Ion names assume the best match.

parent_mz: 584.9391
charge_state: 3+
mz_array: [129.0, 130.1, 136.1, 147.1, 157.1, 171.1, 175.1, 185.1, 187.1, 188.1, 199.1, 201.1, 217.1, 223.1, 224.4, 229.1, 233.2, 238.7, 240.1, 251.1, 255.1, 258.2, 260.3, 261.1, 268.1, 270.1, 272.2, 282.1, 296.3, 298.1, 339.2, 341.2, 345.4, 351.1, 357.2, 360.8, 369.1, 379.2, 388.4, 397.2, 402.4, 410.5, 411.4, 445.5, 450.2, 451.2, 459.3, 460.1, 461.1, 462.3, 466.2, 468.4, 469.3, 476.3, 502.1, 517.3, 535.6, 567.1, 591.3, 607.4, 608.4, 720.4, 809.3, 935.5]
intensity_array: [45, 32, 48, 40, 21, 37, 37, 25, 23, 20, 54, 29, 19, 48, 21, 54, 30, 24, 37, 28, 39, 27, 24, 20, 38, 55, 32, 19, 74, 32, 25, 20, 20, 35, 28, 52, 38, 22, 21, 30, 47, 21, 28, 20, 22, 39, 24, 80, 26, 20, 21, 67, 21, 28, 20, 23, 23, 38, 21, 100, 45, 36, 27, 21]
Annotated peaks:
607.4  y5
460.1  y4 or b7(2+)
296.3  b5-H3PO4(2+)
468.4  y8(2+) or b8-H3PO4(2+)
270.1  b2
360.8  b6-H3PO4(2+) or y6(2+)
129.0  a1
608.4  y5 M+1
175.1  y1
720.4  y6
272.2  y2
411.4  b7-H3PO4(2+)
476.3  b4-H3PO4
339.2  b3-H3PO4
238.7  b4-H3PO4(2+)
187.1  y3(2+)
517.3  b8(2+)
935.5  y8
157.1  y1-H2O
591.3  b5-H3PO4
345.4  b5(2+) or b8(3+)
Suggested sequence: RLS(+79.97)HDETNIFSTPR
Estimated probability: 0.95
Alternatives: none
Molecular formula: C71H114N23O27P
Share of listed intensity explained: 40%
Cleavages seen: 7 of 13
Protein match: Probable G-protein coupled receptor 162 (Gpr162, Q3UN16)
Residues: 411-424
Order not fixed by the main ion series: R1-L2, S3-E6, T7-N8, F10-S11

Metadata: Taxonomy: Mus musculus. The measurements were made on Orbitrap Fusion Lumos. Fragment m/z values are accurate only to about 0.5.